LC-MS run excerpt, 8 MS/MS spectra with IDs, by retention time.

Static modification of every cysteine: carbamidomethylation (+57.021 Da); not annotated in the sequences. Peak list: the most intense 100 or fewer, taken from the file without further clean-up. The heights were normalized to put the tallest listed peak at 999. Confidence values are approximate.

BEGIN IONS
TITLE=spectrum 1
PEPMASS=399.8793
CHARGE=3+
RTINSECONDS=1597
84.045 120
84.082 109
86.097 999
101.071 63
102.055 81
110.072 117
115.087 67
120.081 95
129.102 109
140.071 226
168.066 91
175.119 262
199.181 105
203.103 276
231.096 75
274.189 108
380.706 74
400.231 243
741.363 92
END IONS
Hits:
1. TEILSDQHVR (highly likely)
PTMs: none; Calculated monoisotopic mass: 1196.6149 Da; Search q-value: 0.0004
Identified fragments: E-H2O immonium = 84.045 | L/I immonium = 86.097 | Q immonium = 101.071 | E immonium = 102.055 | H immonium = 110.072 | y1 = 175.119 | a2 = 203.103 | b2 = 231.096 | y2 = 274.189 | y6 = 741.363

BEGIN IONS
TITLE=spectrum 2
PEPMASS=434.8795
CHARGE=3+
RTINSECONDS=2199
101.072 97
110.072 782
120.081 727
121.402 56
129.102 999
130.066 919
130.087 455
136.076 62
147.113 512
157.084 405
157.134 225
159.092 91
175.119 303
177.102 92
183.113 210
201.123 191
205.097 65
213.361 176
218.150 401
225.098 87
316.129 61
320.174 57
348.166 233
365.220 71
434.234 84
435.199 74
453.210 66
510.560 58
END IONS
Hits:
1. EVHSWNQGFAK (highly likely)
PTMs: none; Calculated monoisotopic mass: 1301.6153 Da; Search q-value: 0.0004
Identified fragments: Q immonium = 101.072 | H immonium = 110.072 | F immonium = 120.081 | y1-H2O = 129.102 | y1-NH3 = 130.087 | y1 = 147.113 | W immonium = 159.092 | int. GF-CO = 177.102 | y3^2 = 183.113 | a2 = 201.123 | int. GF = 205.097 | y2 = 218.150 | int. HS = 225.098 | b3-H2O = 348.166 | y3 = 365.220 | b4 = 453.210

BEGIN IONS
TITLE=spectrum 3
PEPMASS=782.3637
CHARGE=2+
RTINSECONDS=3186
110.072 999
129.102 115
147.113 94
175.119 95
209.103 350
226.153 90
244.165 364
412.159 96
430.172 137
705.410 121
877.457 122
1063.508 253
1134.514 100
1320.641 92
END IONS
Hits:
1. EYHAADGDLQAAFR (highly likely)
PTMs: none; Calculated monoisotopic mass: 1562.7114 Da; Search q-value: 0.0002
Identified fragments: H immonium = 110.072 | y1 = 175.119 | int. HA = 209.103 | b3-H2O = 412.159 | b3 = 430.172 | y6 = 705.410 | y8 = 877.457 | y10 = 1063.508

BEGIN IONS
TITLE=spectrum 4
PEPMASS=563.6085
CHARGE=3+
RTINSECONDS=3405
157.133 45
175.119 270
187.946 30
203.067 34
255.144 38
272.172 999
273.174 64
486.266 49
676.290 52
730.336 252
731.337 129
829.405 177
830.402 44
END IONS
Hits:
1. DETRLDVLASDSDPR (highly likely)
PTMs: none; Calculated monoisotopic mass: 1687.8013 Da; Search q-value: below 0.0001
Identified fragments: y1 = 175.119 | int. SD = 203.067 | y2-NH3 = 255.144 | y2 = 272.172 | y2 M+1 = 273.174 | int. TRLD = 486.266 | y6 = 676.290 | b6 = 730.336 | b6 M+1 = 731.337 | b7 = 829.405 | b7 M+1 = 830.402

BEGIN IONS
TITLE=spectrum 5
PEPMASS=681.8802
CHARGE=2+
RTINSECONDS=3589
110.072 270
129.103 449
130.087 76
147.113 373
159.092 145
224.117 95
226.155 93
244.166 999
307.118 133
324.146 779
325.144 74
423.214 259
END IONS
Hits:
1. WHVQIGSTPIPK (highly likely)
PTMs: none; Calculated monoisotopic mass: 1361.7456 Da; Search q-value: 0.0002
Identified fragments: H immonium = 110.072 | y1-H2O = 129.103 | y1-NH3 = 130.087 | y1 = 147.113 | W immonium = 159.092 | y2-H2O = 226.155 | y2 = 244.166 | b2 = 324.146 | b3 = 423.214

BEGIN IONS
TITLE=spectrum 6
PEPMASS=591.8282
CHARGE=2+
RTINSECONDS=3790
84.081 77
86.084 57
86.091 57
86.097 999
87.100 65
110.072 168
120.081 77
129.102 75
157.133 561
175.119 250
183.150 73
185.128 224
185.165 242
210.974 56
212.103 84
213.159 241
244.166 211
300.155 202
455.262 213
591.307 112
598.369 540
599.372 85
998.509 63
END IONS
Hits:
1. ALDAVDPIAAAR (highly likely)
PTMs: none; Calculated monoisotopic mass: 1181.6404 Da; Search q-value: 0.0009
Identified fragments: L/I immonium = 86.097 | L/I immonium M+1 = 87.100 | a2 = 157.133 | y1 = 175.119 | b2 = 185.128 | b3 = 300.155 | y6 = 598.369 | y6 M+1 = 599.372

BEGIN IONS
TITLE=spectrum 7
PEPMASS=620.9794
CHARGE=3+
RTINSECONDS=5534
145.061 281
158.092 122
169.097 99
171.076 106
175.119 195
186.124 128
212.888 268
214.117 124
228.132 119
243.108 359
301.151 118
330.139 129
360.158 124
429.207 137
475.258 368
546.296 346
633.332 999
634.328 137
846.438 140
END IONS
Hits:
1. SGANVDMIVQNVSAAATGR (highly likely)
PTMs: none; Calculated monoisotopic mass: 1859.9160 Da; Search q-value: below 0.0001
Identified fragments: b2 = 145.061 | y1-NH3 = 158.092 | y1 = 175.119 | int. NV-CO = 186.124 | int. NV = 214.117 | int. VQ = 228.132 | int. QN = 243.108 | int. NVS = 301.151 | b4 = 330.139 | int. DMI = 360.158 | b5 = 429.207 | y5 = 475.258 | y6 = 546.296 | y7 = 633.332 | y9 = 846.438

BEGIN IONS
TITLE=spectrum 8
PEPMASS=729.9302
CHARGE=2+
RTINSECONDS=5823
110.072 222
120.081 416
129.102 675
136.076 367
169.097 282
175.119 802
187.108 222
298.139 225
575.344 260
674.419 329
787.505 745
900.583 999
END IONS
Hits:
1. VSEATALIVTSLVR (highly likely)
PTMs: none; Calculated monoisotopic mass: 1457.8453 Da; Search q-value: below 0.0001
Identified fragments: b2-H2O = 169.097 | y1 = 175.119 | b2 = 187.108 | b3-H2O = 298.139 | y5 = 575.344 | y6 = 674.419 | y7 = 787.505 | y8 = 900.583

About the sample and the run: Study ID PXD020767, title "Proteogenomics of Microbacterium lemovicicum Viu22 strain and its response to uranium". Biological source: Microbacterium sp. LEw-1055. The digestion used trypsin. The mass spectrometer used for acquisition was Q Exactive HF.